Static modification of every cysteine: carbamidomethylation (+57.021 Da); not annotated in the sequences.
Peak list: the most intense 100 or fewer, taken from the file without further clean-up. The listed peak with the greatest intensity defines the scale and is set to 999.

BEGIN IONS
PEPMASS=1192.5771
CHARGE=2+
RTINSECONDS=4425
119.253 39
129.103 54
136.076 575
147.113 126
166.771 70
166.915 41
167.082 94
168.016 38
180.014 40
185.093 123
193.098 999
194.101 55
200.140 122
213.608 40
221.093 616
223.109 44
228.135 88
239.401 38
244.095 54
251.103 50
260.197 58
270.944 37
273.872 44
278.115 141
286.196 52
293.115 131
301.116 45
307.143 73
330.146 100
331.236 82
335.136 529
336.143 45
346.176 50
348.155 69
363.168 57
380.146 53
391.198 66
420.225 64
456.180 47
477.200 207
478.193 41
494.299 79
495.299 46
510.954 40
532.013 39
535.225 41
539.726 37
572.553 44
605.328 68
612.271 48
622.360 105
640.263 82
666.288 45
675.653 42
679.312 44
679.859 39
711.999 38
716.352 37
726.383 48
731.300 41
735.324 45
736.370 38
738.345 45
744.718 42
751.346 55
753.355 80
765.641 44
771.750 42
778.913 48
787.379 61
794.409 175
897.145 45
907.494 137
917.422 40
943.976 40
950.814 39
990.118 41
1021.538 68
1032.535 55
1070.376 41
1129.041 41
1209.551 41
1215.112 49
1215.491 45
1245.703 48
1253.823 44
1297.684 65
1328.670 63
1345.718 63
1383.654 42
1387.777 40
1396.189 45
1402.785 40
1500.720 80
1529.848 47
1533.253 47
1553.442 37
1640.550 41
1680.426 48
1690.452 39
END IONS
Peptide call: GYNLPSYEYLYNLGDQYALK
Estimated confidence: very strong
Also possible: none found
Modifications: none | Calculated monoisotopic mass: 2383.1372 Da | Error: +1.0 ppm | Backbone bonds with an ion: 11 of 19 | Protein: Dolichyl-diphosphooligosaccharide--protein glycosyltransferase subunit 1 (RPN1, P04843)
Fragment annotation: 129.10 y1-H2O, 136.08 Imm-Y, 147.11 y1, 167.08 int PS-H2O, 185.09 int PS, 193.10 a2, 194.10 a2 isotope, 200.14 int NL-CO, 221.09 b2, 223.11 int SY-CO, 228.14 int NL, 244.10 int DQ, 251.10 int SY, 260.20 y2, 278.12 int YN, 293.12 int YE, 301.12 int GDQ, 307.14 a3, 330.15 int PSY-H2O, 331.24 y3, 335.14 b3, 336.14 b3 isotope, 348.16 int PSY, 363.17 int QYA, 380.15 int SYE, 391.20 int YNL, 456.18 int YEY, 477.20 int PSYE, 478.19 int DQYA, 494.30 y4, 495.30 y4 isotope, 605.33 y5-NH3, 622.36 y5, 640.26 int PSYEY, 794.41 y7, 907.49 y8, 1021.54 y9, 1297.68 y11

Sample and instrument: The analysed material came from Homo sapiens. Experimental condition: clinical group: histologically normal; time: adult; material: B cells; extract: basic reversed-phase peptide fractionation; method: basic reversed-phase fractionation, LTQ Orbitrap Velos; fraction: 13. These are HCD spectra.